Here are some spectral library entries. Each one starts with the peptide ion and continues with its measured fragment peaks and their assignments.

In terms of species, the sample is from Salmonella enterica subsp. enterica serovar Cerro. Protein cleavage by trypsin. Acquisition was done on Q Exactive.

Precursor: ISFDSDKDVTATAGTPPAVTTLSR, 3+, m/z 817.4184
```
941.541 = 100 = y9
844.488 = 64 = y8
471.274 = 63 = y9^2
1099.612 = 30 = y11
422.747 = 17 = y8^2
577.331 = 14 = y5
201.124 = 12 = b2
747.432 = 11 = y7
1081.612 = 8 = y11-H2O
1008.481 = 8
924.517 = 8 = y9-NH3
1007.465 = 7 = b9
256.129 = 7 = GTP internal
676.401 = 7 = y6
173.129 = 7 = a2
908.402 = 7 = b8
1042.591 = 7 = y10
1082.595 = 6 = y11-NH3
1152.632 = 6 = y12-H2O
631.800 = 6 = b12-H2O^2
1108.507 = 5 = b10
1179.558 = 5 = b11
463.219 = 5 = b4
1170.642 = 5 = y12
210.123 = 5
238.118 = 5 = GTP-H2O internal
350.135 = 5 = SFD internal
541.305 = 5 = y11-H2O^2
169.097 = 5 = PA internal
230.114 = 5 = TAG internal
512.796 = 5 = y10-H2O^2
1180.543 = 4
667.318 = 4 = b13-H2O^2
173.092 = 3 = TA internal
890.397 = 3 = b8-H2O
1262.608 = 3
979.440 = 3
1280.601 = 3 = b12
1253.691 = 2 = y13-H2O
1009.463 = 2
```
Conf.: 0.99

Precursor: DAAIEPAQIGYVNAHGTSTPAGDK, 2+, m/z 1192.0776
```
258.108 = 100 = b3
1474.694 = 56 = y15
487.252 = 53 = y5
297.156 = 49 = PAQ internal
1883.934 = 46 = y19
942.467 = 43 = y19^2
187.071 = 35 = b2
833.396 = 31 = y9
371.192 = 29 = b4
1587.778 = 29 = y16
1155.541 = 29 = y12
970.456 = 23 = y10
1254.602 = 17 = y13
410.240 = 15 = PAQI internal
500.234 = 15 = b5
2013.953 = 14
387.150 = 14
1041.489 = 12 = y11
2013.000 = 12
343.199 = 12 = a4
319.160 = 10 = y3
796.376 = 10 = b8
675.331 = 10 = y7
1051.542 = 10
1417.695 = 10
588.298 = 9 = y6
933.955 = 9 = y19-NH3^2
408.186 = 9
243.134 = 9 = IE internal
1418.676 = 8
341.145 = 8 = PAGD internal
1866.894 = 8 = y19-NH3
1995.970 = 8
1007.492 = 8
1786.874 = 8 = y18
998.485 = 7
1737.811 = 7
1698.817 = 7 = y17-NH3
213.087 = 7
185.128 = 7 = AI internal
```
Conf.: 0.99

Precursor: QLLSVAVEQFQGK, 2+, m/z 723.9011
```
214.155 = 100 = a2
906.467 = 72 = y8
242.150 = 62 = b2
197.129 = 49
355.234 = 44 = b3
224.139 = 43 = b2-H2O
1092.570 = 43 = y10
196.145 = 43
407.229 = 40
479.260 = 40 = y4
1205.653 = 38 = y11
736.360 = 37 = y6
204.134 = 36 = y2
835.424 = 30 = y7
338.207 = 30 = b3-NH3
332.194 = 23 = y3
315.166 = 21 = y3-NH3
1005.532 = 21 = y9
714.899 = 20 = precursor-H2O^2
506.296 = 19
101.071 = 18 = a1
129.066 = 18
120.081 = 17 = immonium F
129.102 = 17 = y1-H2O
225.124 = 16 = b2-NH3
590.293 = 16 = y5-NH3
314.181 = 15 = y3-H2O
425.237 = 14 = b4-NH3
607.319 = 14 = y5
276.134 = 14 = QF internal
183.113 = 14 = LS-H2O internal
173.128 = 14 = LS-CO internal
337.224 = 12 = b3-H2O
406.244 = 12
424.255 = 12 = b4-H2O
159.113 = 12
201.123 = 11 = LS internal
187.108 = 10 = y2-NH3
258.108 = 10 = EQ internal
595.352 = 10
```
Conf.: 0.99

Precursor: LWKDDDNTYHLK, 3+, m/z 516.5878
```
129.102 = 100 = y1-H2O
159.092 = 77 = immonium W
141.102 = 75
110.072 = 65 = immonium H
397.257 = 38 = y3
272.175 = 37 = a2
298.155 = 37
260.196 = 36 = y2
1120.489 = 35 = y9
136.076 = 32 = immonium Y
147.113 = 32 = y1
170.060 = 29
560.321 = 28 = y4
251.150 = 26 = HL internal
301.129 = 24 = YH internal
130.086 = 23 = y1-NH3
624.798 = 23 = y10^2
132.081 = 20
187.086 = 19
661.371 = 18 = y5
270.160 = 18
402.173 = 18
1102.478 = 17 = y9-H2O
300.170 = 10 = b2
414.215 = 10 = YHL internal
223.155 = 10 = HL-CO internal
130.065 = 9
315.183 = 8 = WK internal
158.060 = 8
776.407 = 8
113.108 = 7
989.391 = 7
718.337 = 7
709.333 = 7 = y11-NH3^2
134.993 = 7
242.187 = 6 = y2-H2O
430.205 = 6
231.061 = 6 = DD internal
185.056 = 6
541.093 = 6
```
Conf.: 0.98

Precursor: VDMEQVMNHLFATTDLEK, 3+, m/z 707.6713
```
924.463 = 100 = y8
215.103 = 82 = b2
187.108 = 62 = a2
389.238 = 55 = y3
777.394 = 46 = y7
169.097 = 46
1037.539 = 43 = y9
147.113 = 39 = y1
815.402 = 36 = y14-NH3^2
1011.971 = 35
219.080 = 34 = DM-CO internal
258.145 = 34 = y2-H2O
1419.701 = 34 = y12
389.150 = 33 = MEQ internal
258.108 = 32 = EQ internal
276.154 = 30 = y2
383.150 = 26 = MNH internal
240.097 = 24 = EQ-H2O internal
879.430 = 24 = y15-H2O^2
376.115 = 23 = DME internal
603.245 = 23 = b5
888.434 = 22 = y15^2
261.090 = 22 = ME internal
605.314 = 21 = y5
504.176 = 21 = DMEQ internal
247.075 = 21 = DM internal
339.166 = 21
346.141 = 21 = b3
233.096 = 21 = ME-CO internal
1174.598 = 13 = y10
953.957 = 13 = y16^2
759.882 = 12 = y13^2
200.140 = 12
823.908 = 12 = y14^2
1011.477 = 12 = y17^2
1289.659 = 10
567.300 = 10
252.109 = 10 = NH internal
710.850 = 10
171.077 = 9
```
Conf.: 0.99